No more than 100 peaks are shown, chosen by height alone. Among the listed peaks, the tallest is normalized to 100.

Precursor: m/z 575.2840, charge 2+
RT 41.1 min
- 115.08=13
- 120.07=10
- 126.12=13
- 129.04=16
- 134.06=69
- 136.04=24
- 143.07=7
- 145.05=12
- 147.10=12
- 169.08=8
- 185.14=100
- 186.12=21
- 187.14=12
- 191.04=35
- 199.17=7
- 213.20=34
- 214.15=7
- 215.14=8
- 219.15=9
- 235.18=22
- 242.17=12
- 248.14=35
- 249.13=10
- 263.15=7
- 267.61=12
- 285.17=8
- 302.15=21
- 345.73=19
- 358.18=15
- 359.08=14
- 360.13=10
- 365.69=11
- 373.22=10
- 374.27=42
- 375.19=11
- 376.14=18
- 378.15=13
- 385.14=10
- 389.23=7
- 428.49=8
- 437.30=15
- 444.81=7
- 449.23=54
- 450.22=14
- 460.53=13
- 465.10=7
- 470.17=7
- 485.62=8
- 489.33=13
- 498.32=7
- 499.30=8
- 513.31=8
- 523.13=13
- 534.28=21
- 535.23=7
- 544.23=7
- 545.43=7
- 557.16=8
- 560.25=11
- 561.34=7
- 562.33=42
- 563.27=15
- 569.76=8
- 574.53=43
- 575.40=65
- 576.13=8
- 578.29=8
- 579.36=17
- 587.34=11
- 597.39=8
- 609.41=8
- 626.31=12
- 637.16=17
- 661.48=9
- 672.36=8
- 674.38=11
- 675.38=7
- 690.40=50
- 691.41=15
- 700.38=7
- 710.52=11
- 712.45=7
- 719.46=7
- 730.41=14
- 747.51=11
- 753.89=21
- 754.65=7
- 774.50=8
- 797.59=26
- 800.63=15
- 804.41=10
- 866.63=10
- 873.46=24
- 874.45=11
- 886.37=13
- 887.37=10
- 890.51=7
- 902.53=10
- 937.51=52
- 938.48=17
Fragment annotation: Imm-F (120.07), y1+ (134.06), a2+ (185.14), y2+ (191.04), b2+ (213.20), y3+ (248.14), y4-H2O+ (358.18), y4+ (376.14), y5+ (489.33), b7+ (774.50), b8+ (902.53), y9+ (937.51), y9+ iso1 (938.48)
Best match: VIPGFM[Oxidation]IQGGD
Match confidence: 75%
Alternative assignments: VIP[Oxidation]GFMIQGGD (confidence 20%)
These differ only in where the modification sits.
Protein match: Peptidyl-prolyl cis-trans isomerase (Ccel_1402, B8I1F8); Residues: 50-60

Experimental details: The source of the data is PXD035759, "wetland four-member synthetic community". The sample: organism: Ruminiclostridium cellulolyticum + Desulfovibrio vulgaris + Methanospirillum hungatei + Methanosaeta concilii; strain: H10 + Hildenborough + JF-1 + GP6; material: cells (quad-culture cell pellet); medium: modified VM medium with 10 g/L cellulose. Proteins were subjected to digestion with trypsin. Instrument and fragmentation method: LTQ Orbitrap Elite, HCD. MS2 resolution: low (0.5 m/z tolerance).